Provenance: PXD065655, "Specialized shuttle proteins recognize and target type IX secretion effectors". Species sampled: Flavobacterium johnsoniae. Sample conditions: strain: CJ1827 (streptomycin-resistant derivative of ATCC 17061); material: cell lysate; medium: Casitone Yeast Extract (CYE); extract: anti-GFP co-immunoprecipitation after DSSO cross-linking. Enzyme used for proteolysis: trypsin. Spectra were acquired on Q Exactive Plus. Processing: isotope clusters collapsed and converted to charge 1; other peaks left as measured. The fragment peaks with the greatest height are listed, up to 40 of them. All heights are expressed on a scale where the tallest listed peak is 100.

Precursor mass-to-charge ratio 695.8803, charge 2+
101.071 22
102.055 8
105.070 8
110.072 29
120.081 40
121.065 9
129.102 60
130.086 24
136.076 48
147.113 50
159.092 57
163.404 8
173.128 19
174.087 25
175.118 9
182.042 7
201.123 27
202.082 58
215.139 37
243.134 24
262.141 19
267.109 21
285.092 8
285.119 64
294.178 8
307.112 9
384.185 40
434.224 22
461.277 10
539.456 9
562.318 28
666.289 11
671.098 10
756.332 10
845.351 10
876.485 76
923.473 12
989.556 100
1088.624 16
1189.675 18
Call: NSTVLNSLTSNIK, 0.50; else NSTVLNSLTSNLK, 0.50
Mass alone cannot separate the I and L versions.
Measured neutral mass: 1389.746 Da
Interpreted peaks for the first candidate:
101.071 22 unassigned
102.055 8 unassigned
105.070 8 unassigned
110.072 29 unassigned
120.081 40 unassigned
121.065 9 unassigned
129.102 60 y_1-H2O
130.086 24 y_1-NH3
136.076 48 unassigned
147.113 50 y_1
159.092 57 unassigned
163.404 8 unassigned
173.128 19 int(TV-CO)
174.087 25 a_2
175.118 9 unassigned
182.042 7 unassigned
201.123 27 int(TV)
202.082 58 b_2
215.139 37 int(LT)
243.134 24 unassigned
262.141 19 unassigned
267.109 21 unassigned
285.092 8 unassigned
285.119 64 b_3-H2O
294.178 8 unassigned
307.112 9 unassigned
384.185 40 b_4-H2O
434.224 22 unassigned
461.277 10 y_4
539.456 9 unassigned
562.318 28 y_5
666.289 11 unassigned
671.098 10 unassigned
756.332 10 unassigned
845.351 10 unassigned
876.485 76 y_8
923.473 12 unassigned
989.556 100 y_9
1088.624 16 y_10
1189.675 18 y_11